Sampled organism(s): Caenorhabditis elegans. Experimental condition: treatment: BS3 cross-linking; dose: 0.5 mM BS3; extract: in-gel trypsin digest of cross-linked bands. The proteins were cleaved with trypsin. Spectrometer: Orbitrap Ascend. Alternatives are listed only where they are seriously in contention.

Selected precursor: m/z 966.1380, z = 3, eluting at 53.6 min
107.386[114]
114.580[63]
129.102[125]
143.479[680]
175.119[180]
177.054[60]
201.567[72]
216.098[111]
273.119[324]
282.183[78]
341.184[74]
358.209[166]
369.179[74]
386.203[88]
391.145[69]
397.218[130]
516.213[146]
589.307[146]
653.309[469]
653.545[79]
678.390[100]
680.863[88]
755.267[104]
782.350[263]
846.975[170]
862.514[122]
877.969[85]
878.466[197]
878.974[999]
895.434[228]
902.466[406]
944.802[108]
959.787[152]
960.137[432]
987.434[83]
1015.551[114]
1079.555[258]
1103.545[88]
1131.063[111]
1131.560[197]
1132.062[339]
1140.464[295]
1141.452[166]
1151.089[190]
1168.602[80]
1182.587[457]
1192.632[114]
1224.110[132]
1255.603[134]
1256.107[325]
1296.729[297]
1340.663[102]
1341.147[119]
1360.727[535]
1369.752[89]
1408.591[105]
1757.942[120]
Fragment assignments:
y1 +R 175.119
y5 653.309
y6 +E 782.350
y7 +L 895.434
y9 +IA 1079.555
y10 +L 1192.632
y12 +PA 1360.727
y12²⁺ 680.863
y16²⁺ 878.974
y20²⁺ 1103.545
y21²⁺ +G 1132.062
y22²⁺ +T 1182.587
y23²⁺ +M(+15.99) 1256.107
y25²⁺ +GI 1341.147
b2 +TN 216.098
b3 +G 273.119
b4 +I 386.203
b11 1140.464
b14 +PGN 1408.591
y5-CH4SO 589.307
y9-CH4SO 1015.551
y12-CH4SO 1296.729
y16-CH4SO²⁺ 846.975
y23-CH4SO²⁺ 1224.110
b4-NH3 369.179
b5-NH3 516.213
a4 358.209
prec-CH4SO³⁺ 944.802
prec-H2O³⁺ 960.137
int(PAL) 282.183
int(PGNK) 397.218
Candidate sequences:
#1 TNGIM(+15.99)TGGYNDPGNKPALIALEPM(+15.99)YAR | confident
PTMs: oxidation on M5 and oxidation on M24; Formula: C125H198N34O41S2; Mass error: +0.9 ppm; Intensity explained: 66%; Bond coverage: 15 of 26; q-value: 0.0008; Organism: Caenorhabditis elegans; Order taken from the database: T1-N2, G8-D11, P12-N14, P16-A17, I19-A20, P23-A26